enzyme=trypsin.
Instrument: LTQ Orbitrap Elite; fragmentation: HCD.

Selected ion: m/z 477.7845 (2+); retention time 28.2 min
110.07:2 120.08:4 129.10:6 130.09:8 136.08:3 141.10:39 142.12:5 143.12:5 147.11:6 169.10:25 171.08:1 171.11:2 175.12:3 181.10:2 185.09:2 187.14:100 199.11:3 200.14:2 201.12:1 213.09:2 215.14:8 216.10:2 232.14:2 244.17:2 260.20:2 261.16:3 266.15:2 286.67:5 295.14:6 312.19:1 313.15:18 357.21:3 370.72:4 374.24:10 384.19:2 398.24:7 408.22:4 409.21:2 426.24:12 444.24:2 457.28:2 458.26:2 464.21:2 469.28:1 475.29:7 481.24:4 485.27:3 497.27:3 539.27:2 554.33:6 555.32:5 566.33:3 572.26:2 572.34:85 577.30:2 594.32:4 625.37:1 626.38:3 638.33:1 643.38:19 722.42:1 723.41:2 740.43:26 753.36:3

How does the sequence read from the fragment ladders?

The precursor ion at m/z 477.7845 carries charge 2+, so its neutral mass is 953.554 Da.

Beginning at water plus a proton (19.018), read the y ions from the C-terminus:
y1 147.11: +128.09 = K
y2 260.20: +113.09 = L/I
y3 374.24: +114.04 = N
y4 475.29: +101.05 = T
y5 572.34: +97.05 = P
y6 643.38: +71.04 = A
y7 740.43: +97.05 = P
Intact peptide (MH+) less the final y ion: 214.13 = perhaps L/I + T (order unknown)

b ladder from the N-terminus, baseline proton = 1.007:
b2 215.14: +214.13 = perhaps L/I + T (order unknown)
b3 312.19: +97.05 = P

Result: [214.13 Da]PAPTNLK, incomplete where a mass is shown. L stands for leucine or isoleucine, which have the same mass.

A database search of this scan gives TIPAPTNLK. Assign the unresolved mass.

Gap 214.13 -> TI (214.132)
Peptide mass: 953.555 Da (calculated).

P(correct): 99%
Matched peaks: a2 (187.14), y5 (572.34), int. PA-CO (141.10), y7 (740.43), int. PA (169.10), y6 (643.38), int. PTN (313.15), int. PTNL (426.24), y3 (374.24), b2 (215.14), y1-NH3 (130.09), y4 (475.29), int. PTN-H2O (295.14), y5-H2O (554.33), y1 (147.11), y1-H2O (129.10), y5-NH3 (555.32), y5++ (286.67), y7++ (370.72), int. PAPTN (481.24), int. PAPTNL (594.32), int. PT (199.11), y3-NH3 (357.21), int. APTN (384.19), y2 (260.20), int. PT-H2O (181.10), int. PT-CO (171.11), y4-NH3 (458.26), y7-NH3 (723.41), y4-H2O (457.28), int. TN (216.10), int. PAP (266.15), b3 (312.19), y7-H2O (722.42), p-NH3++ (469.28), y6-H2O (625.37)